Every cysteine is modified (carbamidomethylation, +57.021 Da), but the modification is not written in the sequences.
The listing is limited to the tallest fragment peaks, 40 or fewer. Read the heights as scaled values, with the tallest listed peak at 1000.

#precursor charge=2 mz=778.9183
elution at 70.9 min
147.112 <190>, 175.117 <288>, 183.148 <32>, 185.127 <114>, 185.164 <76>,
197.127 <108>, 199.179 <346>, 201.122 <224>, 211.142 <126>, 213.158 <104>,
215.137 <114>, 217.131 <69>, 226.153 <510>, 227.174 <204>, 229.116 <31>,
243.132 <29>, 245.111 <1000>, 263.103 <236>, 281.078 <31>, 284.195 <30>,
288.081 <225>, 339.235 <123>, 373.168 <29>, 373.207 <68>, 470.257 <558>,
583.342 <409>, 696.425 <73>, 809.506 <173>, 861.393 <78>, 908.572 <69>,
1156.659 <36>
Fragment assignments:
  183.148 internal LP-CO
  185.164 internal VL-CO
  197.127 internal IT-H2O
  199.179 internal LI-CO
  201.122 internal DI-CO
  211.142 internal LP
  213.158 internal VL
  215.137 internal IT
  226.153 internal PK
  227.174 internal LI
  229.116 internal DI
  245.111 y2
  288.081 b3
  339.235 internal LPK
  373.207 y3
  470.257 y4
  583.342 y5
  696.425 y6
  809.506 y7
  861.393 b8
  908.572 y8
  1156.659 y10
Interpretation: GDDITM[Oxidation]VLILPKPE
Certainty: near certain, 99%
Also possible: n/a
Chemical formula: C69H117N15O23S | Error: +3.4 ppm | Bonds covered: 9 of 13 | Source protein: Antithrombin-III (SERPINC1, P01008) | Protein's organism: Homo sapiens | Termini: one end was not made by the enzyme | Stretches of unproven order: G1-D3, T5-M6, P13-E14

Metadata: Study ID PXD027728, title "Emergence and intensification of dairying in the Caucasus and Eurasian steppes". This one is from Homo sapiens. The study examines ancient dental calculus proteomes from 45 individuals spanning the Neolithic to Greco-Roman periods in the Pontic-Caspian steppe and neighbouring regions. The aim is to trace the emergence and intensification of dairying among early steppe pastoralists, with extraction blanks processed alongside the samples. Experimental condition: material: dental calculus. Cleaved with trypsin. Acquisition was done on Q Exactive.